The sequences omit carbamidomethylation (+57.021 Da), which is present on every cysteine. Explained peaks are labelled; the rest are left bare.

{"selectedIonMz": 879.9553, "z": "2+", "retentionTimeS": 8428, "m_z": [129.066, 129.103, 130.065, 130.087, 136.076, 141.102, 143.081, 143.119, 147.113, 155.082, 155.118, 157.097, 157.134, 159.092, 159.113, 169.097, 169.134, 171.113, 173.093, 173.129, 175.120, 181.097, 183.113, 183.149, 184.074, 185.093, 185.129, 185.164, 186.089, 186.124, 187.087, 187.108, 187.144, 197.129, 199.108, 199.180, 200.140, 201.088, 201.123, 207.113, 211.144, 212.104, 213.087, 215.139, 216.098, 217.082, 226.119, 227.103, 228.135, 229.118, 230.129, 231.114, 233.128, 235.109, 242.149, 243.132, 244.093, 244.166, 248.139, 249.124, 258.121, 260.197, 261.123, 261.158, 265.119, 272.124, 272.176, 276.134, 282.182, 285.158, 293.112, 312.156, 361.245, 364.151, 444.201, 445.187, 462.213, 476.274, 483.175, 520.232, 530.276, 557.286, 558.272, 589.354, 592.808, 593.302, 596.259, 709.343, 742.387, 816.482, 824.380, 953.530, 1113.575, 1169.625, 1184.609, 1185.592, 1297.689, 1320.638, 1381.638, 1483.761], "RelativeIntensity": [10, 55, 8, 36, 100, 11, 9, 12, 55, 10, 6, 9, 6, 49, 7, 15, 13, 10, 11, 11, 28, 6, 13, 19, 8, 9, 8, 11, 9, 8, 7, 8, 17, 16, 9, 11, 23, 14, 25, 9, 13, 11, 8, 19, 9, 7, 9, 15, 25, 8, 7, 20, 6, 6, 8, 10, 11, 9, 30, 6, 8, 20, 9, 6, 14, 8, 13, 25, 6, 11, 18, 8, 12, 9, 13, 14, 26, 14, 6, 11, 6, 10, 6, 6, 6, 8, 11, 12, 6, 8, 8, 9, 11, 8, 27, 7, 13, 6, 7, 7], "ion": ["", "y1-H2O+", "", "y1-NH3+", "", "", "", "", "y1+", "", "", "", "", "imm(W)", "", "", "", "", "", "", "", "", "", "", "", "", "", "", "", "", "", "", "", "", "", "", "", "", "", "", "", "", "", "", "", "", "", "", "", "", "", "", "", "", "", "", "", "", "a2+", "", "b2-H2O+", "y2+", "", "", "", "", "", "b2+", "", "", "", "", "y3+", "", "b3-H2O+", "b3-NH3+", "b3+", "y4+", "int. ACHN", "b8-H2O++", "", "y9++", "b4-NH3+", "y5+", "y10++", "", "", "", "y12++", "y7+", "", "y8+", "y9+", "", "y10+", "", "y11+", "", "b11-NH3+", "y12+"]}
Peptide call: QFWIACHNLIDTLK (0.99)
Molecular formula: C81H123N21O21S | Calculated monoisotopic mass: 1757.8923 Da | Matched intensity: 36% | Protein: MICOS complex subunit MIC60-1 (immt-1, Q22505) | Residues: 487-500 | Organism: Caenorhabditis elegans | Observed mass: 1757.896 Da

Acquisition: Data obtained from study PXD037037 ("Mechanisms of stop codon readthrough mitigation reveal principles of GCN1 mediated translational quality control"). The study's record names Caenorhabditis elegans and Homo sapiens. Enzyme used for proteolysis: trypsin. MS instrument: Q Exactive HF | fragmentation: HCD.